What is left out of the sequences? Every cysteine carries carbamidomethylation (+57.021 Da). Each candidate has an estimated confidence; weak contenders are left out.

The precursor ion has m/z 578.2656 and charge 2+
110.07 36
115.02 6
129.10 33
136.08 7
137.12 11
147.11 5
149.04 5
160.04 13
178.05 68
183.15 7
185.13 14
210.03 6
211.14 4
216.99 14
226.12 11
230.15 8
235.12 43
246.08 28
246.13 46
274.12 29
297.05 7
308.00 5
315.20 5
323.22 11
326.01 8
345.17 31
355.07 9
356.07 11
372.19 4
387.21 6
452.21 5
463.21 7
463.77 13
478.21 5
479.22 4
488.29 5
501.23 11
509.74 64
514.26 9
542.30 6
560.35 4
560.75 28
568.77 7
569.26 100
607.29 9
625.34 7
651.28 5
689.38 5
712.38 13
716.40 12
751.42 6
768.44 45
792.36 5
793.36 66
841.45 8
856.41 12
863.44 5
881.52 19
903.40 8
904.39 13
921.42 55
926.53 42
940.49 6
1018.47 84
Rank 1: HPQGEQMYR[+10.0083]
How sure: 0.99
Calculated mass: 1154.5166 Da | Error: +0.0 ppm | Taxon: Homo sapiens | Precursor neutral mass: 1154.517 Da
Ion assignments:
110.07 36 H immonium
115.02 6 ?
129.10 33 ?
136.08 7 Y immonium
137.12 11 ?
147.11 5 ?
149.04 5 ?
160.04 13 ?
178.05 68 ?
183.15 7 ?
185.13 14 y1
210.03 6 ?
211.14 4 ?
216.99 14 ?
226.12 11 PQ internal
230.15 8 ?
235.12 43 b2
246.08 28 ?
246.13 46 ?
274.12 29 ?
297.05 7 ?
308.00 5 ?
315.20 5 ?
323.22 11 ?
326.01 8 ?
345.17 31 b3-H2O
355.07 9 ?
356.07 11 ?
372.19 4 ?
387.21 6 ?
452.21 5 y7-H2O^2
463.21 7 ?
463.77 13 ?
478.21 5 ?
479.22 4 ?
488.29 5 ?
501.23 11 y8-NH3^2
509.74 64 y8^2
514.26 9 ?
542.30 6 ?
560.35 4 ?
560.75 28 ?
568.77 7 ?
569.26 100 prec-H2O^2
607.29 9 y4
625.34 7 ?
651.28 5 ?
689.38 5 ?
712.38 13 ?
716.40 12 ?
751.42 6 ?
768.44 45 ?
792.36 5 ?
793.36 66 y6
841.45 8 ?
856.41 12 ?
863.44 5 ?
881.52 19 ?
903.40 8 y7-H2O
904.39 13 y7-NH3
921.42 55 y7
926.53 42 ?
940.49 6 ?
1018.47 84 y8

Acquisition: organism=Homo sapiens. Experimental condition: strain: PC-3; material: cells; extract: streptavidin pull-down of APEX-biotinylated proteins; silac mix: light empty-vector APEX control and heavy APEX-G3BP1. Protease: trypsin. The instrument was Orbitrap Fusion Lumos, and the fragmentation method was HCD.